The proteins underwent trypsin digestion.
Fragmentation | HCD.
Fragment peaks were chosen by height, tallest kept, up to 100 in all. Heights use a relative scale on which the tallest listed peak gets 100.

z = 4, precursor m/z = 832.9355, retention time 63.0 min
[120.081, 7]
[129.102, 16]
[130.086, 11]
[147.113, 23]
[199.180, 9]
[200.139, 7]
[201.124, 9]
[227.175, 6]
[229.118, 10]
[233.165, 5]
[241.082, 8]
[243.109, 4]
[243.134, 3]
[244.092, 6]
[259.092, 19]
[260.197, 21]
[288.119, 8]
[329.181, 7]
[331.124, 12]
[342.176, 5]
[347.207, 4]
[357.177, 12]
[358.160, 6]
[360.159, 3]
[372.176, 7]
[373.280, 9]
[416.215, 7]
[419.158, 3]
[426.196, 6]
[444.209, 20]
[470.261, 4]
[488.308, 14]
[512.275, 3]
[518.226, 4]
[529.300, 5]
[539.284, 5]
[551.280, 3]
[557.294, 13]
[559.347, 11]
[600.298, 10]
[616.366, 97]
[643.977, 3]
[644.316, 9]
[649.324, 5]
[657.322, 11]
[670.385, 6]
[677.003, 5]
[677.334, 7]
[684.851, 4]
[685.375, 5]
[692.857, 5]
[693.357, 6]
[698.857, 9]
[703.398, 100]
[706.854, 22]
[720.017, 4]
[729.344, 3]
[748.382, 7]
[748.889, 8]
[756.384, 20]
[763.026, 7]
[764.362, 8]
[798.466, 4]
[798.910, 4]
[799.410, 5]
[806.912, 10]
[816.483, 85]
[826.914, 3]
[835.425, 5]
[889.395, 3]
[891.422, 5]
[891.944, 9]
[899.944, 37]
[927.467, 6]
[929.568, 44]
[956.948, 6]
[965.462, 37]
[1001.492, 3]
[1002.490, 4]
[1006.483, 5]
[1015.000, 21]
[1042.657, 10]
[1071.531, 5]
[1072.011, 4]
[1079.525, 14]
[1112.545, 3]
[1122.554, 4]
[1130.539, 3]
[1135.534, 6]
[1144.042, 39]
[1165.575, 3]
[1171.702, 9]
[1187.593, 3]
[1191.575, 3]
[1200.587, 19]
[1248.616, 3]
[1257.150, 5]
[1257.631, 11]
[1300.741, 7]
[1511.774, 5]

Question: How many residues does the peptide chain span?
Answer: Residue count: 31.

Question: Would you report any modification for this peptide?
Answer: Yes: oxidation on M9.

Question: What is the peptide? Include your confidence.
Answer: AKFPEHTIM[Oxidation]AGNVVTGEMVEELILSGADIIK
Est. probability: 0.99

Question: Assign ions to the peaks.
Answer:
* 120.081 = immonium F
* 129.102 = y1-H2O
* 130.086 = y1-NH3
* 147.113 = y1
* 199.180 = int LI-CO
* 200.139 = b2
* 201.124 = int VT
* 227.175 = int LI
* 229.118 = int VE
* 241.082 = int EE-H2O
* 243.109 = int AGN
* 243.134 = int EL
* 244.092 = int GAD
* 259.092 = int EE
* 260.197 = y2
* 288.119 = int TGE
* 329.181 = int LSGA
* 331.124 = int SGAD
* 342.176 = int AGNV
* 347.207 = b3
* 357.177 = int GADI
* 358.160 = int VEE
* 360.159 = int EMV
* 372.176 = int EEL
* 373.280 = y3
* 419.158 = int TGEM
* 488.308 = y4
* 559.347 = y5
* 600.298 = b11++
* 616.366 = y6
* 643.977 = b18+++
* 657.322 = b12++
* 677.003 = b19+++
* 677.334 = b19+++ M+1
* 703.398 = y7
* 706.854 = b13++
* 720.017 = b20+++
* 756.384 = b14++
* 763.026 = b21+++
* 798.466 = y8-H2O
* 806.912 = b15++
* 816.483 = y8
* 826.914 = b16-NH3++
* 835.425 = b16++
* 891.422 = b17-NH3++
* 899.944 = b17++
* 929.568 = y9
* 956.948 = b18-NH3++
* 965.462 = b18++
* 1006.483 = b19-NH3++
* 1015.000 = b19++
* 1042.657 = y10
* 1071.531 = b9
* 1079.525 = b20++
* 1135.534 = b21-NH3++
* 1144.042 = b21++
* 1171.702 = y11
* 1191.575 = b22-H2O++
* 1200.587 = b22++
* 1248.616 = b23-NH3++
* 1300.741 = y12
* 1511.774 = b14